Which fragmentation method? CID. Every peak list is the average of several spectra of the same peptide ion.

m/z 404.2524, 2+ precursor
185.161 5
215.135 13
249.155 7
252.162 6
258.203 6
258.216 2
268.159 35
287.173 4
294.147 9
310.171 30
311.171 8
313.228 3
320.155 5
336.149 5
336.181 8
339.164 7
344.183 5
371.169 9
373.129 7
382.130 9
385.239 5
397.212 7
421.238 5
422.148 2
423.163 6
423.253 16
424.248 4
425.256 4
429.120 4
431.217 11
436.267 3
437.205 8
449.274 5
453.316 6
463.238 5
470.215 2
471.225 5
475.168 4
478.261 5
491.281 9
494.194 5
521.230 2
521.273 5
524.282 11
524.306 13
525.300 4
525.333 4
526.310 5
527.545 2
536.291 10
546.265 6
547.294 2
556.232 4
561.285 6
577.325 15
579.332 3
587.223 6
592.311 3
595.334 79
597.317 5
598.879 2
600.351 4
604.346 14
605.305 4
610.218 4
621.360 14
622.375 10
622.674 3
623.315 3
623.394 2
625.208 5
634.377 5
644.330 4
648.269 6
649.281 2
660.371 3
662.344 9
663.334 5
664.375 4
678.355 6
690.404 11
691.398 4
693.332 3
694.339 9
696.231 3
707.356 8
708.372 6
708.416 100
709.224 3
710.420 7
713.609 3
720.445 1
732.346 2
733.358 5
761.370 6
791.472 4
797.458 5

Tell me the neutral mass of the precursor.
That works out to 806.490 Da: (m/z − 1.00728) × 2.

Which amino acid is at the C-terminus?
Lysine, written K.

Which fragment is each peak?
310.171: y_2, 423.253: y_3, 595.334: y_5, 708.416: y_6, 385.239: b_4, 577.325: y_5-H2O, 690.404: y_6-H2O, 691.398: y_6-NH3, 185.161: a_2, 311.171: y_2 13C

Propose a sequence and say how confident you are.
VLATLYK [98%]